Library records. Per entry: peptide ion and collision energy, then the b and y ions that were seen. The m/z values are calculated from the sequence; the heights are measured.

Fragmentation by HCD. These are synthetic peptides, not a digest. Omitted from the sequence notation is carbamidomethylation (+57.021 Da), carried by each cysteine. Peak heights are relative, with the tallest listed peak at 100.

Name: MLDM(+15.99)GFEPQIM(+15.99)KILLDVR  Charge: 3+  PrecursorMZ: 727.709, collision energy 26
175.119 [6] "y1"
245.132 [30] "b2"
274.187 [84] "y2"
360.159 [23] "b3"
389.214 [6] "y3"
428.784 [1] "y7^2"
502.298 [12] "y4"
502.302 [12] "y8^2"
507.194 [14] "b4"
558.844 [3] "y9^2"
564.216 [5] "b5"
615.382 [11] "y5"
622.873 [1] "y10^2"
671.400 [57] "y11^2"
711.284 [6] "b6"
735.921 [22] "y12^2"
783.872 [7] "b13^2"
809.455 [20] "y13^2"
837.966 [70] "y14^2"
840.327 [13] "b7"
856.561 [3] "y7"
896.956 [1] "b15^2"
911.484 [31] "y15^2"
954.469 [15] "b16^2"
968.997 [100] "y16^2"
1003.597 [5] "y8"
1025.539 [10] "y17^2"
1065.438 [3] "b9"
1178.522 [1] "b10"
1341.792 [3] "y11"

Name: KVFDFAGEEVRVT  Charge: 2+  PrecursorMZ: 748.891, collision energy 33
120.066 [3] "y1"
228.171 [45] "b2"
375.235 [45] "y3"
375.239 [45] "b3"
474.303 [56] "y4"
490.266 [36] "b4"
504.261 [1] "y9^2"
603.346 [26] "y5"
637.334 [10] "b5"
639.828 [19] "b11^2"
689.362 [5] "b12^2"
708.372 [9] "b6"
732.389 [12] "y6"
765.393 [1] "b7"
789.410 [93] "y7"
860.447 [88] "y8"
894.436 [3] "b8"
1007.516 [100] "y9"
1023.478 [5] "b9"
1122.543 [68] "y10"
1122.547 [68] "b10"
1269.611 [95] "y11"
1368.679 [9] "y12"

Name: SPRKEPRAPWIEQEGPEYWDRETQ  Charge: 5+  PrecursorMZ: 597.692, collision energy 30
147.076 [56] "y1"
185.092 [2] "b2"
235.148 [1] "b4^2"
248.124 [10] "y2"
299.669 [2] "b5^2"
340.530 [2] "b9^3"
341.193 [2] "b3"
402.556 [12] "b10^3"
417.691 [8] "y6^2"
426.246 [4] "b7^2"
440.251 [6] "b11^3"
461.764 [3] "b8^2"
469.288 [1] "b4"
483.265 [15] "b12^3"
499.222 [4] "y7^2"
510.291 [3] "b9^2"
525.951 [11] "b13^3"
533.268 [18] "y4"
568.965 [9] "b14^3"
587.973 [15] "b15^3"
598.331 [51] "b5"
603.331 [100] "b10^2"
612.270 [6] "y9^2"
620.323 [2] "b16^3"
640.781 [3] "y10^2"
648.295 [66] "y5"
659.873 [75] "b11^2"
663.338 [4] "b17^3"
724.394 [66] "b12^2"
788.423 [32] "b13^2"
834.374 [56] "y6"
852.944 [27] "b14^2"
881.455 [57] "b15^2"
913.109 [3] "b22^3"
994.503 [24] "b17^2"
997.437 [19] "y7"
1126.480 [4] "y8"
1223.533 [2] "y9"
1280.554 [3] "y10"

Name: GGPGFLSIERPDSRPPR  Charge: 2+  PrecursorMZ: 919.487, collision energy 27
175.119 [5] "y1"
369.224 [37] "y3"
490.773 [22] "y8^2"
525.326 [5] "y4"
612.358 [98] "y5"
824.437 [9] "y7"
832.431 [34] "b16^2"
858.436 [9] "b9"
890.976 [7] "y16^2"
980.538 [11] "y8"
1014.537 [11] "b10"
1226.616 [100] "b12"
1313.648 [5] "b13"
1469.750 [18] "b14"

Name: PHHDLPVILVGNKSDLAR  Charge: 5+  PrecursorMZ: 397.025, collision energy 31
175.119 [25] "y1"
235.119 [12] "b2"
244.106 [4] "b4^2"
246.156 [11] "y2"
300.648 [12] "b5^2"
345.201 [14] "y6^2"
349.174 [100] "b6^2"
358.208 [1] "y10^3"
359.240 [43] "y3"
372.178 [7] "b3"
398.709 [34] "b7^2"
402.222 [13] "y7^2"
430.733 [64] "y8^2"
455.251 [7] "b8^2"
474.267 [28] "y4"
474.273 [28] "b13^3"
480.267 [51] "y9^2"
487.205 [24] "b4"
536.809 [10] "y10^2"
537.314 [8] "y15^3"
561.299 [100] "y5"
600.289 [67] "b5"
689.394 [22] "y6"
691.412 [1] "y13^2"
697.342 [5] "b6"
796.410 [57] "b7"
803.437 [7] "y7"
860.458 [23] "y8"
909.494 [10] "b8"
959.527 [1] "y9"

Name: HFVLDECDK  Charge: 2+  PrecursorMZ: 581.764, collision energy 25
147.113 [9] "y1"
262.140 [8] "y2"
285.135 [100] "b2"
306.661 [1] "b5^2"
371.182 [1] "b6^2"
384.203 [20] "b3"
390.166 [1] "y6^2"
422.170 [11] "y3"
497.287 [7] "b4"
513.234 [2] "y8^2"
551.213 [25] "y4"
612.314 [22] "b5"
666.240 [14] "y5"
741.357 [6] "b6"
779.324 [33] "y6"
878.392 [93] "y7"
901.387 [3] "b7"
1016.414 [10] "b8"
1025.461 [55] "y8"

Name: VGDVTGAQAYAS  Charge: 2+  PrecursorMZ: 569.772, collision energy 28
106.050 [40] "y1"
157.097 [6] "b2"
177.087 [63] "y2"
272.124 [39] "b3"
340.150 [11] "y3"
371.193 [14] "b4"
411.187 [7] "y4"
472.240 [11] "b5"
539.246 [9] "y5"
600.299 [11] "b7"
728.357 [28] "b8"
768.352 [16] "y8"
799.394 [100] "b9"
962.458 [31] "b10"
1033.495 [7] "b11"